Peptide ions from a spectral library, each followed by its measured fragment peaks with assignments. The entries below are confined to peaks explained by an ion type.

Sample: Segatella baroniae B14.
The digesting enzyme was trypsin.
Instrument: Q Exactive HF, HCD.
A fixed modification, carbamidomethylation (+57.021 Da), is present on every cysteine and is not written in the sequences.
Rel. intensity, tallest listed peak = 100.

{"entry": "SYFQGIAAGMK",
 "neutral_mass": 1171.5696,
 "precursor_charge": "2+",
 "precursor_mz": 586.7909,
 "mz_array": [84.045,84.081,86.097,101.071,120.081,129.102,130.086,136.075,147.112,171.112,186.088,223.107,242.151,251.102,276.134,278.152,283.144,299.172,311.137,333.155,335.174,370.210,380.155,398.169,406.211,453.233,461.743,477.248,590.331,647.353,758.385,775.411,922.480],
 "intensity_array": [3,14,21,4,57,42,5,16,10,5,2,100,3,29,16,4,4,2,2,4,12,2,2,3,14,3,2,18,5,52,20,15,26],
 "label": ["Q-NH3 immonium","K-NH3 immonium","L/I immonium","Q immonium","F immonium","y1-H2O","y1-NH3","Y immonium","y1","int GI","int QG","a2","int GIA","b2","int FQ","y2","int YF-CO","int QGI","int YF","int FQG","y3","int QGIA","b3-H2O","b3","y4","y9-NH3 2+","y9 2+","y5","y6","y7","y8-NH3","y8","y9"]}
Conf.: high

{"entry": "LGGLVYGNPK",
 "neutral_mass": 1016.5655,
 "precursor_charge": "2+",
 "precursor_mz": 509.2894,
 "mz_array": [72.081,84.081,86.097,87.055,129.102,130.087,136.076,143.118,147.113,171.113,185.165,200.139,213.160,226.155,228.134,235.144,244.165,263.138,270.182,313.223,327.203,335.135,339.184,341.180,341.219,358.209,398.202,412.291,415.229,434.202,440.290,578.293,677.361,790.445,847.466,904.488],
 "intensity_array": [19,10,100,2,22,4,11,20,8,26,6,6,2,8,54,3,35,3,3,28,9,4,1,4,8,7,6,3,20,3,1,51,39,3,12,24],
 "label": ["V immonium","K-NH3 immonium","L/I immonium","N immonium","y1-H2O","y1-NH3","Y immonium","a2","y1","b2","int LV-CO","a3","int LV","y2-H2O","b3","int VY-CO","y2","int VY","int GLV","a4","int GGLV","int YGN","y6 2+","y3-NH3","b4","y3","y4-NH3","a5","y4","int VYGN","b5","y5","y6","y7","y8","y9"]}
Conf.: high

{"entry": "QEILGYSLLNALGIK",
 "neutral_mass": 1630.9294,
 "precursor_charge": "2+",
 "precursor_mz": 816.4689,
 "mz_array": [129.102,130.086,136.076,147.113,230.113,240.097,241.081,258.109,299.171,317.218,353.180,354.164,371.192,428.250,430.304,466.268,467.246,501.340,524.270,615.382,728.466,807.464,807.968,841.545,928.582,1091.642,1148.670,1261.749,1374.829],
 "intensity_array": [11,15,22,21,28,29,12,56,7,33,32,28,48,9,14,9,9,13,12,23,20,23,34,16,49,33,100,49,22],
 "label": ["y1-H2O","y1-NH3","Y immonium","y1","a2","b2-H2O","b2-NH3","b2","int LNA","y3","b3-H2O","b3-NH3","b3","int SLLN","y4","b4-H2O","b4-NH3","y5","b5-NH3","y6","y7","parent-H2O 2+","parent-H2O 2+ M+1","y8","y9","y10","y11","y12","y13"]}
Conf.: high

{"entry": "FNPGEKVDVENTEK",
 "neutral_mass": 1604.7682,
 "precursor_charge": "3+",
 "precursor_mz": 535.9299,
 "mz_array": [120.081,127.087,129.102,130.086,147.113,155.081,216.098,234.124,245.092,258.145,262.119,276.156,284.124,315.167,377.203,412.219,414.232,416.189,448.893,474.222,491.246,511.288,531.278,586.793,595.799,602.279,620.289,624.309,626.315,663.830,664.327,672.836,719.358,721.349,729.864,817.362,834.384,915.437,933.452,1061.547,1247.609],
 "intensity_array": [100,3,30,8,12,11,2,7,22,7,21,5,18,2,7,12,3,2,16,2,13,7,6,3,2,4,15,15,8,7,7,67,15,2,2,2,28,3,23,8,4],
 "label": ["F immonium","int PG-CO","y1-H2O","y1-NH3","y1","int PG","int NT","a2","b2-NH3","y2-H2O","b2","y2","int PGE","int GEK","y3","int PGEK","int GEKV","b4","y12 3+","y4-NH3","y4","int PGEKV","y9 2+","y10-H2O 2+","y10 2+","y5-H2O","y5","y11 2+","int PGEKVD","y12-H2O 2+","y12-NH3 2+","y12 2+","y6","y13-NH3 2+","y13 2+","y7-NH3","y7","y8-H2O","y8","y9","y11"]}
Conf.: high

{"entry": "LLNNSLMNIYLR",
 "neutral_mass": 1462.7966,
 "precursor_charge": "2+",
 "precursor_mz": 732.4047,
 "mz_array": [136.076,175.119,184.072,199.181,201.099,202.082,227.175,228.135,229.094,288.203,298.113,316.126,341.218,342.176,359.173,429.208,434.239,451.266,524.282,525.272,542.291,564.352,661.365,678.395,792.412,809.434,922.518,991.534,1009.550,1106.569,1123.593,1219.624,1220.611,1237.637,1350.730],
 "intensity_array": [15,30,6,78,3,4,30,13,20,17,11,9,10,3,5,6,4,41,3,6,5,17,4,54,4,100,80,5,66,10,49,4,27,87,7],
 "label": ["Y immonium","y1","int NS-H2O","a2","int NN-CO","int NS","b2","int LN","int NN","y2","int NNS-H2O","int NNS","b3","int LNN","int LMN","int LNNS","y3-NH3","y3","b5-H2O","b5-NH3","b5","y4","y5-NH3","y5","y6-NH3","y6","y7","y8-H2O","y8","y9-NH3","y9","y10-H2O","y10-NH3","y10","y11"]}
Conf.: high

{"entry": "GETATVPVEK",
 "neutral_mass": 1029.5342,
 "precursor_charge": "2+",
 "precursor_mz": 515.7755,
 "mz_array": [72.081,74.061,84.045,84.081,102.055,129.103,130.086,145.097,147.113,155.082,159.077,169.134,173.092,173.128,183.113,187.072,197.129,201.124,256.129,258.145,270.109,274.140,276.156,288.119,298.176,326.171,341.145,363.213,375.224,413.738,425.240,442.195,454.267,472.277,506.771,541.262,553.334,571.346,672.393,725.422,743.430,844.479],
 "intensity_array": [6,11,9,8,9,10,7,21,13,3,36,5,13,3,2,41,9,3,6,11,19,3,19,12,2,16,8,3,3,12,2,3,4,100,3,3,2,14,30,3,16,10],
 "label": ["V immonium","T immonium","E-H2O immonium","K-NH3 immonium","E immonium","y1-H2O","y1-NH3","int TA-CO","y1","int TA-H2O","a2","int VP-CO","int TA","int TV-CO","int TV-H2O","b2","int VP","int TV","int TAT-H2O","y2-H2O","b3-H2O","int TAT","y2","b3","int TVP","int PVE","b4-H2O","y7-H2O 2+","y3","y8-H2O 2+","int VPVE","b5-H2O","y4-H2O","y4","parent-H2O 2+","b6-H2O","y5-H2O","y5","y6","y7-H2O","y7","y8"]}
Conf.: high